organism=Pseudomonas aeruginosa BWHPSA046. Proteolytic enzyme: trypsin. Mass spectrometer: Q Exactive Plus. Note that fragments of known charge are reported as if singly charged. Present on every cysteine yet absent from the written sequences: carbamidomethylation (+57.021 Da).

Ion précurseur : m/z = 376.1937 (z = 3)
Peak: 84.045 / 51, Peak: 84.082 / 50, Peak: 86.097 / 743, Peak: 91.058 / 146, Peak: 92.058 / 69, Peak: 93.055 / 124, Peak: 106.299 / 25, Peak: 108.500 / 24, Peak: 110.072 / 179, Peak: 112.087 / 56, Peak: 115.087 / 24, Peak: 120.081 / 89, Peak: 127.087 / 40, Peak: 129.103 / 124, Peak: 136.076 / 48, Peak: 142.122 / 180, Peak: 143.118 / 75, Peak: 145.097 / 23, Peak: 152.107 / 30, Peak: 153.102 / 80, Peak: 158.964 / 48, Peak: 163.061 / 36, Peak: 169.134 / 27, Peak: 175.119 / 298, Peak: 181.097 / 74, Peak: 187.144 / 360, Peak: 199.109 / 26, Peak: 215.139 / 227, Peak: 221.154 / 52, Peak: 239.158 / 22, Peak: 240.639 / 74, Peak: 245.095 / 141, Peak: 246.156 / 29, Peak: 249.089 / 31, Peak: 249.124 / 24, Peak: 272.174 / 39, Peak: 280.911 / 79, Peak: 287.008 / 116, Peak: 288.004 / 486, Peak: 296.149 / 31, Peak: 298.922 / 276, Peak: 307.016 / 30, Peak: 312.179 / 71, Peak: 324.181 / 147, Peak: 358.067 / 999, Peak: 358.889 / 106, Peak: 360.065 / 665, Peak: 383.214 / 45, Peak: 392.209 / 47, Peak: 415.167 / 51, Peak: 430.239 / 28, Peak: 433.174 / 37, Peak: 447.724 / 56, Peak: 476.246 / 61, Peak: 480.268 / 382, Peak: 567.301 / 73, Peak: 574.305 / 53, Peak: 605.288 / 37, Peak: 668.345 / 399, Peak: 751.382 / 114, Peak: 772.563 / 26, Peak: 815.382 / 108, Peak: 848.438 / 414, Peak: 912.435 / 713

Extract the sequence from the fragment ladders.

At charge 3+, a precursor m/z of 376.1937 gives a neutral mass of 1125.559 Da.

y-ion ladder, read starting at the C-terminus, from H2O plus a proton (19.018):
y1 175.119: +156.101 = R
y2 312.179: +137.060 = H
y3 383.214: +71.035 = A
y4 480.268: +97.054 = P
y5 567.301: +87.033 = S
y6 668.345: +101.044 = T
y8 912.435: +244.090 = perhaps M(+15.99) + P (order unknown)
How far from the last y ion to MH+? 214.13 = perhaps L/I + T (order unknown)

Putting the steps together: {214.13}{244.090}TSPAHR. This is not a full sequence.

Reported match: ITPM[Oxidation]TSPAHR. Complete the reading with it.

IT accounts for the 214.13 gap (calc. 214.132).
PM[Oxidation] accounts for the 244.090 gap (calc. 244.088).
Whole peptide: calculated 1125.560 Da, measured 1125.559.

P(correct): 99%
Fragment matches: y1 = 175.119; y2 = 312.179; y3 = 383.214; y4 = 480.268; y4(2+) = 240.639; y5 = 567.301; y6 = 668.345; y8 = 912.435; b2 = 215.139; y7-64 = 751.382; y8-64 = 848.438; a2 = 187.144; internal PM[Oxidation]TS = 433.174; L/I immonium = 86.097; H immonium = 110.072; R-17 immonium = 112.087